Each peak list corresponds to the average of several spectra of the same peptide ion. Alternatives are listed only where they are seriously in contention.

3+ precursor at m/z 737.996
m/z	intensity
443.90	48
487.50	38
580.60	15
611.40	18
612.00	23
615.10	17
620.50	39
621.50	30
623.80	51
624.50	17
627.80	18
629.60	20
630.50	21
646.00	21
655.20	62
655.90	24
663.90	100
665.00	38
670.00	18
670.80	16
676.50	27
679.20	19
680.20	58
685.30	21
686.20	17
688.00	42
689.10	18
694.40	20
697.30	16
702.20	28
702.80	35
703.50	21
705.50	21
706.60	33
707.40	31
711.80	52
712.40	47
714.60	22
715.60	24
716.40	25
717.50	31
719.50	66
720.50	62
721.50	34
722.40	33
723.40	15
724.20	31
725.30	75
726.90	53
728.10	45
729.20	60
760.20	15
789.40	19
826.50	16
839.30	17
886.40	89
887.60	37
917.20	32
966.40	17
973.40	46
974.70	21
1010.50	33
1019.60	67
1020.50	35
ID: DAHENGDVGASGESPLDDTAVR 90%
Calculated monoisotopic mass: 2210.9676 Da | Bond coverage: 8 of 21 | Order not shown by the fragments: D1-V8, G9-A10, G12-E13, L16-D17, D18-V21
Fragment ions:
- 789.40: y7
- 886.40: y8
- 973.40: y9
- 580.60: y11^2
- 623.80: y12^2
- 688.00: y14^2
- 966.40: b10
- 620.50: b13^2
- 663.90: b14^2
- 712.40: b15^2
- 826.50: b17^2
- 1019.60: b21^2
- 611.40: b13-H2O^2
- 887.60: y8 M+1

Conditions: The specimen is from Rattus norvegicus. Tandem mass spectra were obtained by CID. Fragments were measured at unit resolution, so match them within 0.5 m/z.